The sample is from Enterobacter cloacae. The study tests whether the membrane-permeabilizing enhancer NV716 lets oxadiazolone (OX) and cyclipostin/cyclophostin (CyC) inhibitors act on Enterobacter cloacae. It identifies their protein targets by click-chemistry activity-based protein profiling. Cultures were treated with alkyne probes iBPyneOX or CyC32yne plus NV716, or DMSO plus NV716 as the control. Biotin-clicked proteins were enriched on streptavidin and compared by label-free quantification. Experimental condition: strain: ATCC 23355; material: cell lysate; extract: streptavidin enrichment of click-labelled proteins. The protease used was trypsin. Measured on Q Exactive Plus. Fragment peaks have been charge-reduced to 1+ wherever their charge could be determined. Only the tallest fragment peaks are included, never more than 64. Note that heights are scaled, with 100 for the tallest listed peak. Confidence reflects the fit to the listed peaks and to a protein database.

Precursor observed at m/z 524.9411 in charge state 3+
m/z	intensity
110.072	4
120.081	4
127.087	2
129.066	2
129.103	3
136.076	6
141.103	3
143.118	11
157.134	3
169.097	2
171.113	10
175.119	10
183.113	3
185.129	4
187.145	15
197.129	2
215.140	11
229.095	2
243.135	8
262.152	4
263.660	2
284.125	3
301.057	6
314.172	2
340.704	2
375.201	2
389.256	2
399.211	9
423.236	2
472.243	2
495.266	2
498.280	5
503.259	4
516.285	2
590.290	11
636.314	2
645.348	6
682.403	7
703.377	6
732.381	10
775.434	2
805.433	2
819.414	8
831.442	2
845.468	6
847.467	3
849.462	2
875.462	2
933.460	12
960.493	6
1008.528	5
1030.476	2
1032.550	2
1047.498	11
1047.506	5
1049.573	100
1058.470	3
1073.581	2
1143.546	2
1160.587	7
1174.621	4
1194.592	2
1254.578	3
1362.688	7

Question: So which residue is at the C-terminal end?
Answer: Arginine [R].

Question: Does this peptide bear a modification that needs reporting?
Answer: No reportable modification.

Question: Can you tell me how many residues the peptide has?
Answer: A total of 14 residues.

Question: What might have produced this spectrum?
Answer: VALEINNSSFVHSR
Assignment confidence: 99%
Other candidates: none

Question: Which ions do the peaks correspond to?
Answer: y8 933.460 | a2 143.118 | y9 1047.498 | y1 175.119 | y6 732.381 | b2 171.113 | y3 399.211 | y7 819.414 | y10 1160.587 | y5 645.348 | y4 498.280 | imm. H 110.072 | y2 262.152 | imm. F 120.081 | b11 1174.621 | y9-NH3 1030.476 | y11-H2O++ 636.314 | y5-H2O++ 314.172

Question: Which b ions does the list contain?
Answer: b2 and b11.

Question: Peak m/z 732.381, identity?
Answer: Ion y6 is the peak at m/z 732.381: the last 6 residues (SFVHSR), charge 1+.

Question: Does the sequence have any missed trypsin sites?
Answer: Missed sites: 0.